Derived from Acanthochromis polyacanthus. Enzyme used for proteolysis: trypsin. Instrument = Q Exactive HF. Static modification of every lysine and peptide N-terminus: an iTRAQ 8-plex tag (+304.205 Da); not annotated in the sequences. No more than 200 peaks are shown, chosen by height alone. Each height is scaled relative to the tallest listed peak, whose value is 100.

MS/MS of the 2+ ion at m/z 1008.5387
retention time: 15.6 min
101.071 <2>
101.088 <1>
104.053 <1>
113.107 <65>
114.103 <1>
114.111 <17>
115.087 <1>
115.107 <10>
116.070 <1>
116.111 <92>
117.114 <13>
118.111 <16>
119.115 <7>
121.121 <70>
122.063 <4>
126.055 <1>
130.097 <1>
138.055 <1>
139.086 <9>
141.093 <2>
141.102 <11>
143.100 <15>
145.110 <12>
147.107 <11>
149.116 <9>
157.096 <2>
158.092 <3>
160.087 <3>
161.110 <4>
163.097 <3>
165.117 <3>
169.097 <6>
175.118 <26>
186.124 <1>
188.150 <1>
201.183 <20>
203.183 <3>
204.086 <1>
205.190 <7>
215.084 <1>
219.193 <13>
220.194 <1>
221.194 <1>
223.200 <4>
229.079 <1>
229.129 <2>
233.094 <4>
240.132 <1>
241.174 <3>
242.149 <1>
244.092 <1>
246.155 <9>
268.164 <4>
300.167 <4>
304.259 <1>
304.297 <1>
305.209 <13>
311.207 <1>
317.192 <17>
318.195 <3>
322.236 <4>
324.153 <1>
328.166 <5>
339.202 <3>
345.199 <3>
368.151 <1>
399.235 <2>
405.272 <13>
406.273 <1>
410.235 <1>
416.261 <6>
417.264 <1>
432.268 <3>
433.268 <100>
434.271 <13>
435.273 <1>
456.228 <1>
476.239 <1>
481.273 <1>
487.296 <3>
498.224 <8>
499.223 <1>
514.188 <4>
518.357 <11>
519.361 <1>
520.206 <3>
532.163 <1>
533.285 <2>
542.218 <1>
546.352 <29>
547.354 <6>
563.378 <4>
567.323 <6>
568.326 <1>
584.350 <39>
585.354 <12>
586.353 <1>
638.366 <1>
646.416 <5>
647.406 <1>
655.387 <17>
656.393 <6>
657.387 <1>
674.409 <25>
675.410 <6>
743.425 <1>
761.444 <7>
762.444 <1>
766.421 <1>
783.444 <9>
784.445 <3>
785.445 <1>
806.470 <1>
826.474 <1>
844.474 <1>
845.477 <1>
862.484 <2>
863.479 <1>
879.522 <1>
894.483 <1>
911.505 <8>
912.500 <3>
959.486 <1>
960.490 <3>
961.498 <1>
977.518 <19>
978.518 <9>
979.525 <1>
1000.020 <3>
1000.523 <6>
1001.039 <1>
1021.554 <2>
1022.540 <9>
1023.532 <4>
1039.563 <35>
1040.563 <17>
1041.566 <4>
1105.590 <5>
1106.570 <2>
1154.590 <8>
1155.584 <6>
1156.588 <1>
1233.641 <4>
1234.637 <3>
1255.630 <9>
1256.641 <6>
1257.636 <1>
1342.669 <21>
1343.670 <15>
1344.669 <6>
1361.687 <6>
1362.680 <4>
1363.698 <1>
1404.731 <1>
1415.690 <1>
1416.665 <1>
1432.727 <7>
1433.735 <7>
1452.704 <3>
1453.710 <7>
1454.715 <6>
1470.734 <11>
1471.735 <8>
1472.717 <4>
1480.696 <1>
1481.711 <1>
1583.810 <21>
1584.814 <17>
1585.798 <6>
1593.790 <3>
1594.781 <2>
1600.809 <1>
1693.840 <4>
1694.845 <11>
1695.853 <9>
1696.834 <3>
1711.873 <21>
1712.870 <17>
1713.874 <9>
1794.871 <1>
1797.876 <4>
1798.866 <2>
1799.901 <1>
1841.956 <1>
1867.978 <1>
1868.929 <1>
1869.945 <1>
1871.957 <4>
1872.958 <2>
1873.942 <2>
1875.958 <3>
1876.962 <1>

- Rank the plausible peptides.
  QLQSTDQQQAPAVAAR
Reliability: near certain

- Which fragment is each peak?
  175.118 -> y1 | 246.155 -> y2 | 317.192 -> y3 | 416.261 -> y4 | 487.296 -> y5 | 584.350 -> y6 | 655.387 -> y7 | 783.444 -> y8 | 911.505 -> y9 | 1039.563 -> y10 | 1154.590 -> y11 | 1255.630 -> y12 | 1342.669 -> y13 | 1470.734 -> y14 | 1583.810 -> y15 | 433.268 -> b1 | 546.352 -> b2 | 674.409 -> b3 | 761.444 -> b4 | 862.484 -> b5 | 977.518 -> b6 | 1233.641 -> b8 | 1361.687 -> b9 | 1432.727 -> b10 | 1600.809 -> b12 | 1841.956 -> b15 | 158.092 -> y1-17 | 229.129 -> y2-17 | 300.167 -> y3-17 | 399.235 -> y4-17 | 567.323 -> y6-17 | 638.366 -> y7-17 | 766.421 -> y8-17 | 894.483 -> y9-17 | 1022.540 -> y10-17 | 1452.704 -> y14-18 | 1453.710 -> y14-17 | 657.387 -> b3-17 | 743.425 -> b4-18 | 844.474 -> b5-18 | 960.490 -> b6-17 | 1415.690 -> b10-17 | 405.272 -> a1 | 518.357 -> a2 | 646.416 -> a3 | 1404.731 -> a10 | 1000.020 -> precursor-17^2+ | 141.102 -> internal AP-28 | 169.097 -> internal AP | 240.132 -> internal APA | 242.149 -> internal LQ | 244.092 -> internal DQ | 268.164 -> internal PAV | 339.202 -> internal APAV | 410.235 -> internal PAVAA | 101.071 -> imm. Q | 305.209 -> intact tag | 113.107 -> reporter ion | 114.103 -> reporter ion | 114.111 -> reporter ion | 115.107 -> reporter ion | 116.111 -> reporter ion | 117.114 -> reporter ion | 118.111 -> reporter ion | 119.115 -> reporter ion | 121.121 -> reporter ion | 318.195 -> y3 isotope | 406.273 -> a1 isotope | 417.264 -> y4 isotope | 434.271 -> b1 isotope | 435.273 -> b1 2nd isotope | 519.361 -> a2 isotope | 547.354 -> b2 isotope | 568.326 -> y6-17 isotope | 585.354 -> y6 isotope | 586.353 -> y6 2nd isotope | 656.393 -> y7 isotope | 675.410 -> b3 isotope | 762.444 -> b4 isotope | 784.445 -> y8 isotope | 785.445 -> y8 2nd isotope | 845.477 -> b5-18 isotope | 961.498 -> b6-17 isotope | 978.518 -> b6 isotope | 979.525 -> b6 2nd isotope | 1000.523 -> precursor-17^2+ isotope | 1040.563 -> y10 isotope | 1041.566 -> y10 2nd isotope | 1155.584 -> y11 isotope | 1156.588 -> y11 2nd isotope | 1234.637 -> b8 isotope | 1256.641 -> y12 isotope | 1257.636 -> y12 2nd isotope | 1343.670 -> y13 isotope | 1344.669 -> y13 2nd isotope | 1362.680 -> b9 isotope | 1433.735 -> b10 isotope | 1454.715 -> y14-17 isotope | 1471.735 -> y14 isotope | 1584.814 -> y15 isotope

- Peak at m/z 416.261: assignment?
  m/z 416.261 is y4: the last 4 residues (VAAR), charge 1+.

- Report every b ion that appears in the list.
  b1, b2, b3, b4, b5, b6, b8, b9, b10, b12 and b15.